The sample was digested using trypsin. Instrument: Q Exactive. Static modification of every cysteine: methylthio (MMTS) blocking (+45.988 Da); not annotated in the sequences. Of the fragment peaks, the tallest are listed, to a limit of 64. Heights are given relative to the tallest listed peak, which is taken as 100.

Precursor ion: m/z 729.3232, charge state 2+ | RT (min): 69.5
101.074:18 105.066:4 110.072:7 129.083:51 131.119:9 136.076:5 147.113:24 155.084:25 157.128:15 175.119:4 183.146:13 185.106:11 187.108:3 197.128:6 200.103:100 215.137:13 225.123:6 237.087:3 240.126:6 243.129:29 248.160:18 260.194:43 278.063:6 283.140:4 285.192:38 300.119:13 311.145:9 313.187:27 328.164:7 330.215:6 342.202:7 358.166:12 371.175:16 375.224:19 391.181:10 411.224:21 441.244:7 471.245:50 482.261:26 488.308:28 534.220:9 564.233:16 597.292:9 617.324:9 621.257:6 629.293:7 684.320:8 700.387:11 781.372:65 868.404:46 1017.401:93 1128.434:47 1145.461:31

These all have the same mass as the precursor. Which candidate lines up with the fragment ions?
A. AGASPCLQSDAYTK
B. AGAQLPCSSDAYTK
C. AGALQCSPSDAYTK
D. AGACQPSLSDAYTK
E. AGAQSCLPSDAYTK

Best fit: C
Matching the b and y ions to the spectrum gives 7 for A, 10 for B, 13 for C, 7 for D and 9 for E.

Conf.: 99%
Peaks accounted for: 147.113 y1; 248.160 y2; 411.224 y3; 482.261 y4; 597.292 y5; 684.320 y6; 781.372 y7; 868.404 y8; 1017.401 y9; 1145.461 y10; 200.103 b3; 313.187 b4; 441.244 b5; 1128.434 y10-17; 564.233 y10-18^2+; 621.257 y11-17^2+; 285.192 a4; 278.063 int(QC); 300.119 int(PSD); 534.220 int(PSDAY); 136.076 immonium Y